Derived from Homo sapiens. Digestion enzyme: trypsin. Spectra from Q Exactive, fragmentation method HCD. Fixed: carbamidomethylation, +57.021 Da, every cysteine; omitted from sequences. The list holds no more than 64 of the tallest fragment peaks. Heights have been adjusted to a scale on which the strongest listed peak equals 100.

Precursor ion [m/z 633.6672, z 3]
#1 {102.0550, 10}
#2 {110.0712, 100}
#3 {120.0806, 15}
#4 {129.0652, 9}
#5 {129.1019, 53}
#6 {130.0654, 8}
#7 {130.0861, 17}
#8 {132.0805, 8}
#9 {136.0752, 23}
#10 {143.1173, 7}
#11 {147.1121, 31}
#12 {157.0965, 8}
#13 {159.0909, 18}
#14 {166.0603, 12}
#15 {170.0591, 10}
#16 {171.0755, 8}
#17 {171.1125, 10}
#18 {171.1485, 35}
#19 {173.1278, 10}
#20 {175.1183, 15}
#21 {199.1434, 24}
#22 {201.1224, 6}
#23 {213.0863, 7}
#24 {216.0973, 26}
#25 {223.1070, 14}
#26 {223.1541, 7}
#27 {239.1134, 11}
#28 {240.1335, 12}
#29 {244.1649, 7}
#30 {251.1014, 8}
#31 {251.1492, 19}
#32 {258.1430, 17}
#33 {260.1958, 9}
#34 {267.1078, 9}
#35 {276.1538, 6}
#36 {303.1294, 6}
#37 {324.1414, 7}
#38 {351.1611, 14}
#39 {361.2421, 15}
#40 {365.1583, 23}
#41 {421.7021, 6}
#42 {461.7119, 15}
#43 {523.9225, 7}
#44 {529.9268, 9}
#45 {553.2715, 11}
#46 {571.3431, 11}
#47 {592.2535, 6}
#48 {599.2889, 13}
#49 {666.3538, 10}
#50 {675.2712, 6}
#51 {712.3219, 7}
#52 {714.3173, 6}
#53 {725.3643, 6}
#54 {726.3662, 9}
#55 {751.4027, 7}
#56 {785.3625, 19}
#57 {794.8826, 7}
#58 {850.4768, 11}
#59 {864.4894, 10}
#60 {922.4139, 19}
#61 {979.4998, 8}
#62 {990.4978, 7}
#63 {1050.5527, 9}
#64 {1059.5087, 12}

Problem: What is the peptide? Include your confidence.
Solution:
1. VVIHTSNLIHADWHQ(+0.98)K, probability 0.99

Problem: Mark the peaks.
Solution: 110.0712 -> imm. H; 129.1019 -> y1-H2O; 130.0861 -> y1-NH3; 147.1121 -> y1; 159.0909 -> imm. W; 171.1485 -> a2; 199.1434 -> b2; 258.1430 -> y2-H2O; 276.1538 -> y2; 303.1294 -> internal-TSN; 461.7119 -> y7^2+; 529.9268 -> y13^3+; 599.2889 -> y4; 714.3173 -> y5; 751.4027 -> b7; 864.4894 -> b8; 922.4139 -> y7